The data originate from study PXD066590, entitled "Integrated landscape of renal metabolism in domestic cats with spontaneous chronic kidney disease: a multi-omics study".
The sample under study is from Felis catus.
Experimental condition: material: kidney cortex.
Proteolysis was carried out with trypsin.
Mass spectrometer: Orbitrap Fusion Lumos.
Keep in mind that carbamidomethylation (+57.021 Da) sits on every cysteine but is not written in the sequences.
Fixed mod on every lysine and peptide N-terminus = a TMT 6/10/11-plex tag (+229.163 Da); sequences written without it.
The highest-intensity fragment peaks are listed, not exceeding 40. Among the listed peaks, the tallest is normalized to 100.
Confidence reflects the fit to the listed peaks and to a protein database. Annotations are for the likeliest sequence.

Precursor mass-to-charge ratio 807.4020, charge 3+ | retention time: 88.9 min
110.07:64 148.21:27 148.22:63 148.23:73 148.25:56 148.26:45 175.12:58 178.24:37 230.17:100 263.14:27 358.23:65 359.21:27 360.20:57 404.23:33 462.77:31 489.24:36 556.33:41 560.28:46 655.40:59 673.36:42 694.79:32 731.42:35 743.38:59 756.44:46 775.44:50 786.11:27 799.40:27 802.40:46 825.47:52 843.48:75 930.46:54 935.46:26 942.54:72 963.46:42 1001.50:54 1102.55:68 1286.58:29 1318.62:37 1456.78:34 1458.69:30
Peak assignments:
175.12,y1
230.17,whole tag
358.23,b1
360.20,y3
489.24,y4
556.33,b3
560.28,y5
655.40,b4
673.36,y6
756.44,b5
802.40,y7
825.47,b6-H2O
843.48,b6
930.46,y8
942.54,b7
1001.50,y9
1102.55,y10
1318.62,y12
Rank 1: QPTVTSVCSETAQELAEGQR, 99%
Share of listed intensity explained: 54%
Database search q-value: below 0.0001
Measured neutral mass: 2419.184 Da
Order not fixed by the main ion series: P2-T3, S9-E10, G18-Q19